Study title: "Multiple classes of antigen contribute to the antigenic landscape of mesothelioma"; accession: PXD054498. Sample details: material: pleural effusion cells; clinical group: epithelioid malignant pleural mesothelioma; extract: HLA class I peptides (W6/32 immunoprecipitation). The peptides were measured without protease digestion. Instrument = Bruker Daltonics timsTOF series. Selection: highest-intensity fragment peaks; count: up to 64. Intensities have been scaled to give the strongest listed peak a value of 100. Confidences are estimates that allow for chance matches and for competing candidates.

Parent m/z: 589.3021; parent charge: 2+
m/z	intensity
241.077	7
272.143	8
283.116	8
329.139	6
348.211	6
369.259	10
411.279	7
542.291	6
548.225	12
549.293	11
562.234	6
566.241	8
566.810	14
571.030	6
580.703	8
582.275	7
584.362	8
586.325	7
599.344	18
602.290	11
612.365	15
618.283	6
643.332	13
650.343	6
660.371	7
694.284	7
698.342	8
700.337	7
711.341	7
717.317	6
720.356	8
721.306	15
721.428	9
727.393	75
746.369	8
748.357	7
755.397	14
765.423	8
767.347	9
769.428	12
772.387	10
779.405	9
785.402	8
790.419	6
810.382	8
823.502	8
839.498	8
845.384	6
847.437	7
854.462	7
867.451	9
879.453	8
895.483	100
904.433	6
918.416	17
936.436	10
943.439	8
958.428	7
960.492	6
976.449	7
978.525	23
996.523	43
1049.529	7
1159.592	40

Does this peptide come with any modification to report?
No, there is none to report.

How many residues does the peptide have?
Residues: 10.

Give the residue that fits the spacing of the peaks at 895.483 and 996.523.
A difference of 101.040 is observed; it matches threonine (T), residue mass 101.048.

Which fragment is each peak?
y5 (566.241), y8 +QEL (936.436), b5 (612.365), b6 +D (727.393), b8 +PA (895.483), b9 +T (996.523), y5-H2O (548.225), y8-H2O (918.416), b9-H2O (978.525)

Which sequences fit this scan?
KLQELDPATY
Match confidence: 99%

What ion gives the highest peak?
m/z 895.483 is identified as b8, representing the first 8 residues (KLQELDPA), charge 1+.

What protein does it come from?
Ankyrin repeat domain-containing protein 12 (ANKRD12, Q6UB98), residues 2026 to 2035.

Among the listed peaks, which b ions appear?
b5, b6, b8 and b9.

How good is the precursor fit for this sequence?
The theoretical value, m/z 589.3086, yields a relative error of -11.0 ppm.